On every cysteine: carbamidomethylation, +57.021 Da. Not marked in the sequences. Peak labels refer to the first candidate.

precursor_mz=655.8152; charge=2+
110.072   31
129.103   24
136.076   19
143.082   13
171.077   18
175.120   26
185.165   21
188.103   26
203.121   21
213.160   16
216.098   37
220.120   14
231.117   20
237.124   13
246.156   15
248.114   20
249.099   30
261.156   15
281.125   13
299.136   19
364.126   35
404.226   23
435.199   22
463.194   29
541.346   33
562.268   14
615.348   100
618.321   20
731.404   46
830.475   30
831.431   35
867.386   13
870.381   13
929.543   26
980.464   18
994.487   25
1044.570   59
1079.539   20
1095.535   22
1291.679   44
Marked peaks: {"261.156": "y2 +NK", "615.348": "y6", "831.431": "y8 +TD", "994.487": "y9 +Y", "1095.535": "y10 +T", "216.098": "b2 +NT", "129.103": "y1-H2O", "299.136": "b3-H2O", "188.103": "a2", "136.076": "immonium Y"}
Match: NTTYTDPSGLNK (prob. 90%)
Calculated mass: 1309.6150 Da; Mass error: +0.6 ppm; Backbone bonds with an ion: 5 of 11; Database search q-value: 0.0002; From protein: D-alanyl-D-alanine carboxypeptidase DacF (dacF, A0ABY3Z4N3); Protein's organism: Streptomyces rimosus; Neutral mass: 1309.616 Da

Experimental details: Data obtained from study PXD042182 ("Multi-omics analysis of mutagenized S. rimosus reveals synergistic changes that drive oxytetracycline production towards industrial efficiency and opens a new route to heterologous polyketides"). Biological source: Streptomyces rimosus subsp. rimosus. Sample details: material: cells. The protein sample was treated with trypsin for digestion. Spectra from Q Exactive HF. Fragment m/z values are singly charged equivalents where a charge could be assigned, and as recorded otherwise.